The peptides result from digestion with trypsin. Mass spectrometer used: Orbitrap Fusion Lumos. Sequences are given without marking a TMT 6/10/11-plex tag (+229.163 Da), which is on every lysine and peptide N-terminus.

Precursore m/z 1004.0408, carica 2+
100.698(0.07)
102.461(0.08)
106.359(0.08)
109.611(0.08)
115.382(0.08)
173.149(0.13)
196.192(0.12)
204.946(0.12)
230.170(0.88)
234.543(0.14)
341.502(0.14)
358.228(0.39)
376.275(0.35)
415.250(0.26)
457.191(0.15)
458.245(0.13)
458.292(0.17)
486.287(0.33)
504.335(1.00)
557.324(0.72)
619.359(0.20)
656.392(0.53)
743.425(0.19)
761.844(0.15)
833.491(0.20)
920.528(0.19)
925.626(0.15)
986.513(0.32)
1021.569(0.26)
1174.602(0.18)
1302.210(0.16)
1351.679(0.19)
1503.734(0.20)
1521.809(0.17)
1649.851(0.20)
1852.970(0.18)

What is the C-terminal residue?
Lysine (K)

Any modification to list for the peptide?
None to report.

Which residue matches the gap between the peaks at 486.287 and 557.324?
The gap equals 71.037 and corresponds to alanine (A), which has a residue mass of 71.037.

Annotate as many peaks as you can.
230.170 whole tag, 358.228 b1, 376.275 y1, 415.250 b2, 458.292 a3, 486.287 b3, 504.335 y2, 557.324 b4, 619.359 y3, 656.392 b5, 743.425 b6, 833.491 y5, 920.528 y6, 986.513 b9, 1021.569 y7, 1174.602 b11, 1351.679 y11, 1503.734 b14, 1521.809 y13, 1649.851 y15

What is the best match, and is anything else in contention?
QGAAVSGADTSTLDQK (confidence 99%)

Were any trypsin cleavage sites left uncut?
Missed cleavages: none.

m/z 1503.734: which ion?
The ion observed at m/z 1503.734 is b14. It represents the first 14 residues (QGAAVSGADTSTLD), charge 1+.